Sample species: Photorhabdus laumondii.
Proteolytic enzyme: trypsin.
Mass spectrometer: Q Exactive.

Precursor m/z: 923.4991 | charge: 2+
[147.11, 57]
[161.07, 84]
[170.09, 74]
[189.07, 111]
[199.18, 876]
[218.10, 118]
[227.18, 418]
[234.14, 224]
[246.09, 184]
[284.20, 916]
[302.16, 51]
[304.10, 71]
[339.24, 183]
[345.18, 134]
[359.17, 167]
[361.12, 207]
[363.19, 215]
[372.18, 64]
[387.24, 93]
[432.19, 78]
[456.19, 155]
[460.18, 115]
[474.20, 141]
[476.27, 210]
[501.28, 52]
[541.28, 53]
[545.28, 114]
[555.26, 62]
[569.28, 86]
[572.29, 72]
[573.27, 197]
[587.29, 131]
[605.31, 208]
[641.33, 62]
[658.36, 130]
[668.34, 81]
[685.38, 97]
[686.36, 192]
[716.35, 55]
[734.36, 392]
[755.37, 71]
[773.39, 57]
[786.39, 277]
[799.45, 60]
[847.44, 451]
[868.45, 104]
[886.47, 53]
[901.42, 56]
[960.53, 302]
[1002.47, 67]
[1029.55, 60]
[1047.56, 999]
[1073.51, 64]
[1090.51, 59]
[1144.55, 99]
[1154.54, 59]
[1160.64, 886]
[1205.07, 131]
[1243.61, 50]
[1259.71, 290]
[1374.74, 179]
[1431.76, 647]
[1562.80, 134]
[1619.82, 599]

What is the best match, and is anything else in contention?
1. ILGMGDVLSLIEEIESK, 99%

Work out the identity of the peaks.
147.11 y1, 161.07 internal-GM-CO, 189.07 internal-GM, 199.18 a2, 227.18 b2, 234.14 y2, 246.09 internal-GMG, 284.20 b3, 302.16 internal-LGM, 304.10 internal-MGD, 345.18 y3-H2O, 359.17 internal-LGMG, 361.12 internal-GMGD, 363.19 y3, 372.18 internal-IEE, 476.27 y4, 569.28 b6-H2O, 587.29 b6, 605.31 y5, 658.36 a7, 686.36 b7, 716.35 y6-H2O, 734.36 y6, 773.39 y14-NH3^2+, 799.45 b8, 847.44 y7, 868.45 b9-H2O, 886.47 b9, 960.53 y8, 1029.55 y9-H2O, 1047.56 y9, 1160.64 y10, 1259.71 y11, 1374.74 y12, 1431.76 y13, 1562.80 y14, 1619.82 y15

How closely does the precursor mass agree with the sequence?
theoretical_mz=923.4975; error=+1.7 ppm.